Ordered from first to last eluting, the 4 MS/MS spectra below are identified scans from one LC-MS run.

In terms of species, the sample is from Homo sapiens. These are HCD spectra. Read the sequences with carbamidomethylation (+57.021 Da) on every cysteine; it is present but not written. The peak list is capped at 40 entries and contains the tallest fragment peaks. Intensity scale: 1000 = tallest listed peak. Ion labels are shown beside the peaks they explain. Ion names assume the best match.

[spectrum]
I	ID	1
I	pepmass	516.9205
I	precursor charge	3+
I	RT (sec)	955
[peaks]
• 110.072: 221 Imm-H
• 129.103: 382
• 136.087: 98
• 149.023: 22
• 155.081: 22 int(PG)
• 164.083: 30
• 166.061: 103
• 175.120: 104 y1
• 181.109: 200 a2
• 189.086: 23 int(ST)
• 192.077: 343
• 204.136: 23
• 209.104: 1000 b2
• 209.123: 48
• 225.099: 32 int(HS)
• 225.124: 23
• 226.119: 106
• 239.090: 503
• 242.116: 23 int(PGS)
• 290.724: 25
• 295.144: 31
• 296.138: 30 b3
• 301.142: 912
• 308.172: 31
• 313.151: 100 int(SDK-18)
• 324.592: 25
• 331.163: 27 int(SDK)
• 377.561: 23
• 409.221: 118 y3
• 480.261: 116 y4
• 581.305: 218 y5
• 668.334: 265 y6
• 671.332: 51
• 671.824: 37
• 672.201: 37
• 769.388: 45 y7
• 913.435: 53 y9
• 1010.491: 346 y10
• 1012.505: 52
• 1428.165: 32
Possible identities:
1. AHSDKPGSTSTASFR, 0.99
Elemental formula: C64H101N21O24; Taxon: Homo sapiens; Order not shown by the fragments: A1-H2, D4-K5, G7-S8, S13-F14

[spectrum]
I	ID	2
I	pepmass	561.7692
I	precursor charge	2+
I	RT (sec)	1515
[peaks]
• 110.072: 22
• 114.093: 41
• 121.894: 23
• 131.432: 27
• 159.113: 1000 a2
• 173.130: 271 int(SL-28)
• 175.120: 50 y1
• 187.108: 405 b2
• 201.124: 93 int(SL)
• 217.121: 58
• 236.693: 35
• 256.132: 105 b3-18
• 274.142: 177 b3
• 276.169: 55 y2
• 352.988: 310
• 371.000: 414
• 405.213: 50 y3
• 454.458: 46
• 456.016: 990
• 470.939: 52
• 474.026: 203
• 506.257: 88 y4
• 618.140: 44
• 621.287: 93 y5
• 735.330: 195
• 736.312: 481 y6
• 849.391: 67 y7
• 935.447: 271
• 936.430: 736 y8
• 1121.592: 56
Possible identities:
1. SVSLN(deam)DTETR, 0.99
Elemental formula: C44H75N13O21; Taxon: Homo sapiens; Order not shown by the fragments: S1-V2

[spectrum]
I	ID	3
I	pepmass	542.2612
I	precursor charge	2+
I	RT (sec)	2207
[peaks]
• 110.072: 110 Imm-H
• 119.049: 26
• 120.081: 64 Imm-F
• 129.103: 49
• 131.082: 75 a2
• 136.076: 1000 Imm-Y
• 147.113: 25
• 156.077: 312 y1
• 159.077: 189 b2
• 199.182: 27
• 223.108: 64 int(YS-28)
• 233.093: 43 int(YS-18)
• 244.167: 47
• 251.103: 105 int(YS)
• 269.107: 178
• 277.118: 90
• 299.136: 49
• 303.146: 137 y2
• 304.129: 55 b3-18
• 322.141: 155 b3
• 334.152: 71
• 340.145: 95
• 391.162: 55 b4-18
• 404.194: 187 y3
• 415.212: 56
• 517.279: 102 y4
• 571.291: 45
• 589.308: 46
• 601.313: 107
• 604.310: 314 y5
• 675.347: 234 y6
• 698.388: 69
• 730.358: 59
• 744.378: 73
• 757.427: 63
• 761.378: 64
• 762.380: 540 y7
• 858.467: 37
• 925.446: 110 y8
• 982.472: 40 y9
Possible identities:
1. TGYSASITFH, 0.99
Elemental formula: C49H70N12O16; Taxon: Homo sapiens; Order not shown by the fragments: none

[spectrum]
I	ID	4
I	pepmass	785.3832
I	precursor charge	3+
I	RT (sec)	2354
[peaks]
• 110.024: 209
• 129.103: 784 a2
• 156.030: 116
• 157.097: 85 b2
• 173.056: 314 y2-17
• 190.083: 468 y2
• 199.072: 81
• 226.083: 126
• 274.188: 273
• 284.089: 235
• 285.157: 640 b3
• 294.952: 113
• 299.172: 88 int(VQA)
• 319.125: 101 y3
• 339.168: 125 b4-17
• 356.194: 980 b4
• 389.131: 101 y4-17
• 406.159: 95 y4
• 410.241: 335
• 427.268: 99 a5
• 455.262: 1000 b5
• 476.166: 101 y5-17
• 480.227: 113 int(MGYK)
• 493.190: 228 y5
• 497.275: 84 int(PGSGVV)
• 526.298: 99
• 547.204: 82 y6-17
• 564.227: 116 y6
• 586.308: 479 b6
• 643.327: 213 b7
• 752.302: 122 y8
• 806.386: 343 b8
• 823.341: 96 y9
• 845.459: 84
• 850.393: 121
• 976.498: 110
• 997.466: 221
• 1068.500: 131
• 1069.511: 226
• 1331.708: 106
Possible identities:
1. GVQAVMGYKPGSGVVTASTASSENG, 0.99
Elemental formula: C98H160N28O37S; Taxon: Homo sapiens; Order not shown by the fragments: G1-V2, K9-T16, S18-T19, N24-G25